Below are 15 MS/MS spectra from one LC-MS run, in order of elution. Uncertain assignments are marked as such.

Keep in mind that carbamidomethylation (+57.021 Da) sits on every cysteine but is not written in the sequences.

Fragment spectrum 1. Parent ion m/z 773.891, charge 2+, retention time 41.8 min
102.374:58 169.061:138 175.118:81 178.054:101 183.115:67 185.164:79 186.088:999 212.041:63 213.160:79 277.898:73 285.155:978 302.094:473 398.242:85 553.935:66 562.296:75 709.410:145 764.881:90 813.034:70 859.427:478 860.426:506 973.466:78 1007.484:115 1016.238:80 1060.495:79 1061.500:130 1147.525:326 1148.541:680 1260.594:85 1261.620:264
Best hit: GQVISSNPAENSSVR isolated at M+2 - 99%
Matched intensity: 64%; Cleavages seen: 8 of 14
Annotation:
186.09,b2
285.16,b3
860.43,y8+i
859.43,y8
1147.53,y11
169.06,b2-NH3
1061.50,y10+i
398.24,b4
1260.59,y12
175.12,y1
1060.50,y10
213.16,int VI
185.16,int VI-CO
973.47,y9
562.30,y5

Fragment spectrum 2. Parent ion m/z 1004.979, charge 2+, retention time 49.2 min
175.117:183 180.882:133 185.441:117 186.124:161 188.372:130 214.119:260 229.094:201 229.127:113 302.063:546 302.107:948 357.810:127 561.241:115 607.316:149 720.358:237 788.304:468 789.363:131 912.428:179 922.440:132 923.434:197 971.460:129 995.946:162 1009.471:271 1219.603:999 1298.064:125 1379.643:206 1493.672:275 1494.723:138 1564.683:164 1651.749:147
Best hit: IAATSANCPISAMSNDEKK isolated at M+1 - 99%
Matched intensity: 36%; Cleavages seen: 8 of 18
Annotation:
1219.60,y11
1493.67,y13
1009.47,y9
720.36,y6
1379.64,y12
912.43,y17(2+)
1651.75,y15
922.44,y8
789.36,b8

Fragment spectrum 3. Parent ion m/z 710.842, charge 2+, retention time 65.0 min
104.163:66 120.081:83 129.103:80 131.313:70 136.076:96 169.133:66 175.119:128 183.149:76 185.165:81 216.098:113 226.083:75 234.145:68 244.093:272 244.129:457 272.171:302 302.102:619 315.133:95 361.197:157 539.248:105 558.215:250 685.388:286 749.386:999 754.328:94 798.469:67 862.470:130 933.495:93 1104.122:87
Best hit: NEDQALPIASM[Oxidation]SK isolated at M+1 - 99%
Matched intensity: 52%; Cleavages seen: 6 of 12
Annotation:
749.39,y7
685.39,y7-CH4SO
244.09,b2
558.22,b5
862.47,y8
216.10,a2
539.25,y5
315.13,int DQA
933.50,y9
129.10,y1-H2O
226.08,b2-H2O
234.15,y2
798.47,y8-CH4SO

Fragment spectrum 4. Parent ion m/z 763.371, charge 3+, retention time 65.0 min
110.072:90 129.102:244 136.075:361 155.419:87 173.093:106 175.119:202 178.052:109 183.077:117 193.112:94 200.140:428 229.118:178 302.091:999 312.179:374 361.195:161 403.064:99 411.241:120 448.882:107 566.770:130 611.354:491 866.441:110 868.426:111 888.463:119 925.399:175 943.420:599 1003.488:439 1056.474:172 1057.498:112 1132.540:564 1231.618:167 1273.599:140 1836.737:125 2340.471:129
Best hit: EANKNGDVDIVEDNYSLVHR isolated at M+1 - 90%
Matched intensity: 57%; Cleavages seen: 9 of 19
Annotation:
943.42,b9
1132.54,y9
611.35,y5
1003.49,y8
312.18,y2
136.08,imm Y
175.12,y1
229.12,int DI
925.40,b9-H2O
1231.62,y10
566.77,y9(2+)
411.24,y3
888.46,y7
183.08,b2-H2O
173.09,a2
110.07,imm H

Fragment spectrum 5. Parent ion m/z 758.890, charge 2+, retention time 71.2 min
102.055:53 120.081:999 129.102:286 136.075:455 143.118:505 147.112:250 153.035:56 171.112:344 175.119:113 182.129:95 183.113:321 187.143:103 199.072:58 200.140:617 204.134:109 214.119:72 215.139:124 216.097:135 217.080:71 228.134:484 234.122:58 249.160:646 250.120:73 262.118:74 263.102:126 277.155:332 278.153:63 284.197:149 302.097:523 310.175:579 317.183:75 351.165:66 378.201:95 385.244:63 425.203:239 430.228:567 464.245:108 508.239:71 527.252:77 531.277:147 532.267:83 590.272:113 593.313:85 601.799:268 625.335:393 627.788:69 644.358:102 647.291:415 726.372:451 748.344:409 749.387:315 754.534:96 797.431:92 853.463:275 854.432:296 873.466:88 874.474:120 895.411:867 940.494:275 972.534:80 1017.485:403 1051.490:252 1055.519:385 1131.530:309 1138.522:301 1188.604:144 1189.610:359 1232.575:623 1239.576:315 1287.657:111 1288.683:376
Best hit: GIITNYQTSIDYK isolated at M+1 - 99%
Matched intensity: 33%; Cleavages seen: 9 of 12
Annotation:
1232.58,y10
310.18,y2
430.23,int QTSI
143.12,a2
136.08,imm Y
726.37,y6
1017.49,y8
171.11,b2
749.39,precursor-H2O(2+)
1131.53,y9
854.43,y7
129.10,y1-H2O
147.11,y1
425.20,y3
284.20,b3
385.24,b4

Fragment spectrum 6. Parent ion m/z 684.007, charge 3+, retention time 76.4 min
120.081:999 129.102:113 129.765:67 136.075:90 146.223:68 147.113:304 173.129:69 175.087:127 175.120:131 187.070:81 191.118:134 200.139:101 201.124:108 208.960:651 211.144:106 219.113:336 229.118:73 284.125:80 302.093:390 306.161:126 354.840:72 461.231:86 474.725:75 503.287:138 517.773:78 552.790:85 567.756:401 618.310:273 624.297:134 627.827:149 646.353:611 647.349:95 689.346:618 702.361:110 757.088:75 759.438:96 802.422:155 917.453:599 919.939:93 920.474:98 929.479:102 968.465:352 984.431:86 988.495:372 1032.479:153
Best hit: IPADKSSTGGFADLADNIEK isolated at M+1 - 90%
Matched intensity: 55%; Cleavages seen: 9 of 19
Annotation:
120.08,imm F
689.35,y6
917.45,y8
988.50,y9
968.47,y19(2+)
219.11,int FA
147.11,y1
618.31,y5
802.42,y7
503.29,y4
191.12,int FA-CO
624.30,b13(2+)
129.10,y1-H2O
201.12,int DL-CO
211.14,b2
919.94,y18(2+)
187.07,int AD
284.13,int PAD
229.12,int DL

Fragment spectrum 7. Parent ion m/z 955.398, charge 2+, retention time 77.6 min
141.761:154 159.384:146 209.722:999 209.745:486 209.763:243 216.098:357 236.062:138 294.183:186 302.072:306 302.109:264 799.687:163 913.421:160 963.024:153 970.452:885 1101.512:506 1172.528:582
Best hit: TNMDEFAMGGSTESSAFK - 90%
Matched intensity: 38%; Cleavages seen: 5 of 17
Annotation:
970.45,y10
1172.53,y12
216.10,b2
294.18,y2
913.42,y9

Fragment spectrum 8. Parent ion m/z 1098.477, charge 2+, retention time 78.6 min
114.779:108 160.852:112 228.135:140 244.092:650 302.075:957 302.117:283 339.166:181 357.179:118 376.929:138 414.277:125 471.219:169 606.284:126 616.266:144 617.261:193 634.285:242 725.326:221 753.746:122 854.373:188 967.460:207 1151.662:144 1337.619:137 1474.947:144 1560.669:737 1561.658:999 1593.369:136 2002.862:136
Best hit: ENLNYPSDMYLEGSDQYR isolated at M+2 - 90%
Matched intensity: 61%; Cleavages seen: 7 of 17
Annotation:
1561.66,y13+i
1560.67,y13
244.09,b2
634.29,b5
725.33,y6
967.46,y8
617.26,b5-NH3
854.37,y7
339.17,b3-H2O
471.22,b4
616.27,b5-H2O
228.14,int NL
357.18,b3

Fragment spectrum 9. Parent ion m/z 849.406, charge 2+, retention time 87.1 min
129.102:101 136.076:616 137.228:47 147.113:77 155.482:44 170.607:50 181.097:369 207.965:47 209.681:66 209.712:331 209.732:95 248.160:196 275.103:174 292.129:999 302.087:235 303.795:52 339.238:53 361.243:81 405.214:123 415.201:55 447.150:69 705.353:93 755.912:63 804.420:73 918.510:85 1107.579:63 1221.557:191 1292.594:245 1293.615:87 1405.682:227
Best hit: YQLADEDSWEVITK isolated at M+1 - 90%
Matched intensity: 61%; Cleavages seen: 6 of 13
Annotation:
292.13,b2
136.08,imm Y
1292.59,y11
1405.68,y12
248.16,y2
1221.56,y10
275.10,b2-NH3
405.21,b3
129.10,y1-H2O
361.24,y3
147.11,y1

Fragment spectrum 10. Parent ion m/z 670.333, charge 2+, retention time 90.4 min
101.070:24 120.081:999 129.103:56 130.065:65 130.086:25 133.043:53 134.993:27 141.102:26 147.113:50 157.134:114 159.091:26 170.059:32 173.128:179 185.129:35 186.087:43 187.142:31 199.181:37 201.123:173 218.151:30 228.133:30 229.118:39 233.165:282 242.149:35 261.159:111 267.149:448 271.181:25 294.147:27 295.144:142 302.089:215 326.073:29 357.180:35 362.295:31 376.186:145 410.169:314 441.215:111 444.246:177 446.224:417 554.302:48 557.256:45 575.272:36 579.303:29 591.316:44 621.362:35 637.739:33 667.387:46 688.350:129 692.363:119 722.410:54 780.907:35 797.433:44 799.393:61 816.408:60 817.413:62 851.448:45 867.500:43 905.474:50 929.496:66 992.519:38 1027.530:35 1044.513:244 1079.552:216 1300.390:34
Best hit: FFDLQLEPSDK isolated at M+1 - 99%
Matched intensity: 56%; Cleavages seen: 7 of 10
Annotation:
120.08,imm F
267.15,a2
446.22,y4
410.17,b3
1044.51,y9
201.12,int DL-CO
376.19,int FDL
295.14,b2
688.35,y6
929.50,y8
817.41,y7+i
816.41,y7
129.10,y1-H2O
147.11,y1
557.26,y5-H2O
229.12,int DL
575.27,y5
242.15,int LQ
130.09,y1-NH3
101.07,imm Q

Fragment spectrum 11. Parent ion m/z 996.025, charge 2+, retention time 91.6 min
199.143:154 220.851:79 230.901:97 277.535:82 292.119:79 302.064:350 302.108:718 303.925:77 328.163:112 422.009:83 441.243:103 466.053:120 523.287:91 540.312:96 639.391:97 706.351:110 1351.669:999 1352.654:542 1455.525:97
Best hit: VVVNNLPAGLGSYTGWNTK isolated at M+1 - 60%; something unlisted - 40%
Annotation:
1351.67,y13
199.14,b2
328.16,int VNN
706.35,y6
441.24,int VNNL
639.39,b6

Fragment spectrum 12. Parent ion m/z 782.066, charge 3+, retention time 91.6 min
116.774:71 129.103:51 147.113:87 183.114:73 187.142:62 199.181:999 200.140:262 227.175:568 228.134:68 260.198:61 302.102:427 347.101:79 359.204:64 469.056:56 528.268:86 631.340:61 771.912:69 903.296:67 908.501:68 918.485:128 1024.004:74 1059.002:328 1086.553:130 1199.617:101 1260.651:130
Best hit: LIACDLDETLLNDQKEISPR isolated at M+1 - 90%
Matched intensity: 58%; Cleavages seen: 5 of 19
Annotation:
199.18,a2
227.18,b2
1059.00,y18(2+)
1086.55,y9
1199.62,y10
347.10,int ACD
771.91,y13(2+)
228.13,y4-NH3(2+)
359.20,y3

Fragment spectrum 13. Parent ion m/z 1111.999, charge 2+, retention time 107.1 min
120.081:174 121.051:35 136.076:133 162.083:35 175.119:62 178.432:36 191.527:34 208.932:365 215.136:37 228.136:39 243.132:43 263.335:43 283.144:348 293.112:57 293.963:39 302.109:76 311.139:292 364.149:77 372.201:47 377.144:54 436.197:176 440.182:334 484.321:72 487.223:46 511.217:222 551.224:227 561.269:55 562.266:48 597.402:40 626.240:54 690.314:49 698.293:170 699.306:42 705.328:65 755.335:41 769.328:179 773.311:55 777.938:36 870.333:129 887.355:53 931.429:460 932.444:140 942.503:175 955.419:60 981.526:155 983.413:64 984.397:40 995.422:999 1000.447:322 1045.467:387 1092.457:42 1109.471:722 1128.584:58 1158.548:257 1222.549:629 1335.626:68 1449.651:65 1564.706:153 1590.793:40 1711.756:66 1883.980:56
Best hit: FYEAFDNIINPEAFDNM[Oxidation]R isolated at M+1 - 99%
Matched intensity: 78%; Cleavages seen: 14 of 17
Annotation:
995.42,y8
1109.47,y9
1222.55,y10
931.43,y8-CH4SO
1045.47,y9-CH4SO
283.14,a2
440.18,b3
1000.45,b8
311.14,b2
1158.55,y10-CH4SO
551.22,y4
511.22,b4
769.33,y6
436.20,y3
120.08,imm F
698.29,y5
1564.71,y13
136.08,imm Y
870.33,b7-NH3
364.15,int YEA
1335.63,y11
1711.76,y14
705.33,y6-CH4SO
983.41,b8-NH3
175.12,y1
293.11,int YE
773.31,b6
377.14,int FDN
887.36,b7
372.20,y3-CH4SO
487.22,y4-CH4SO
228.14,int NI

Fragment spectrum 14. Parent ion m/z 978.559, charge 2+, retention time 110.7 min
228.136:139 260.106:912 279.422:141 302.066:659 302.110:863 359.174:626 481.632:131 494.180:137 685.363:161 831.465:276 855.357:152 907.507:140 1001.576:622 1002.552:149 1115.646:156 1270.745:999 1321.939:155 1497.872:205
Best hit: MQVVNIGVLGLGTVGSGVVR isolated at M+1 - 90%
Matched intensity: 57%; Cleavages seen: 6 of 19
Annotation:
1270.75,y14
260.11,b2
359.17,b3
1001.58,y11
831.47,y9
1497.87,y16
685.36,b6

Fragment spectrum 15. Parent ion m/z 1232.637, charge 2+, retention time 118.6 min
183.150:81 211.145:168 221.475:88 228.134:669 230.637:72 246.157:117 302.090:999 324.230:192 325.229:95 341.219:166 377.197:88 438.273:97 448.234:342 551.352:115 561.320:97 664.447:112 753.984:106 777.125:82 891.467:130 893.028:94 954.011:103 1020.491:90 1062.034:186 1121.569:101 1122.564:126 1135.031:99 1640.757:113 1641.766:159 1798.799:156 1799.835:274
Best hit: LNIPIISAGM[Oxidation]DTVTESATAIAMAR isolated at M+2 - 99%
Matched intensity: 57%; Cleavages seen: 12 of 23
Annotation:
228.13,b2
448.23,y4
324.23,int IPI
211.15,int IP
341.22,b3
1641.77,y16+i
1798.80,y18
891.47,y9
1122.56,y11+i
246.16,y2
551.35,b5
1640.76,y16
664.45,b6
1121.57,y11
438.27,b4
561.32,y5
377.20,y3
183.15,int IP-CO

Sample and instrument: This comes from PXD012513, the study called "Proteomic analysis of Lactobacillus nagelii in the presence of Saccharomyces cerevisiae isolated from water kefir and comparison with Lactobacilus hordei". Cultures TCA-precipitated, acetone washed, urea lysis with glass-bead disruption, DTT reduction, chloroacetamide alkylation, trypsin digestion, C18 desalting; nanoLC C18 120 min gradient on Q Exactive HF, data-dependent HCD, label-free. The proteins underwent trypsin digestion. Mass spectrometer: Q Exactive HF. Fragmentation method: HCD.